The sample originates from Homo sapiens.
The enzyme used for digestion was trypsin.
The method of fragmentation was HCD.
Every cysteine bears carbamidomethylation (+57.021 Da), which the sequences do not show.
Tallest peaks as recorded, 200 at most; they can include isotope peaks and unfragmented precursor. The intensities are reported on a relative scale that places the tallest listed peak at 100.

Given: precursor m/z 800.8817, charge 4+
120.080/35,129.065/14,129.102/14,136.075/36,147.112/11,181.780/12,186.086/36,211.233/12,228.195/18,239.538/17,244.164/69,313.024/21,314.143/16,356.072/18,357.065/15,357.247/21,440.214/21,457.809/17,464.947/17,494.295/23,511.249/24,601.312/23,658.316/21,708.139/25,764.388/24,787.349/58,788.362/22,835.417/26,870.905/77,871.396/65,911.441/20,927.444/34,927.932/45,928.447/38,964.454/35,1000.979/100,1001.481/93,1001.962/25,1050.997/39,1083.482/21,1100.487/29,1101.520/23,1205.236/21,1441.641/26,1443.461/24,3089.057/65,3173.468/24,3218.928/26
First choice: NPLDAFEQGQVFLGNKEQGYEAYEDLPK selected as M+1
Certainty: fairly high, 90%
Also possible: none found
Modified residues: none
Share of listed intensity explained: 57%
Bond coverage: 16 of 27
Order not fixed by the main ion series: N1-D4, Q8-Q10, G14-K16, E17-Y20, E24-D25
Fragment ions:
- 147.112: y1
- 244.164: y2
- 357.247: y3
- 601.312: y5
- 764.388: y6
- 835.417: y7
- 964.454: y8
- 1441.641: y12
- 870.905: y15++
- 927.444: y16++
- 1000.979: y17++
- 440.214: b4
- 511.249: b5
- 658.316: b6
- 787.349: b7
- 1100.487: b10
- 129.102: y1-H2O
- 1083.482: b10-NH3
- 186.086: int. QG
- 314.143: int. QGQ
- 120.080: immonium F
- 136.075: immonium Y
- 1001.481: y17++ 13C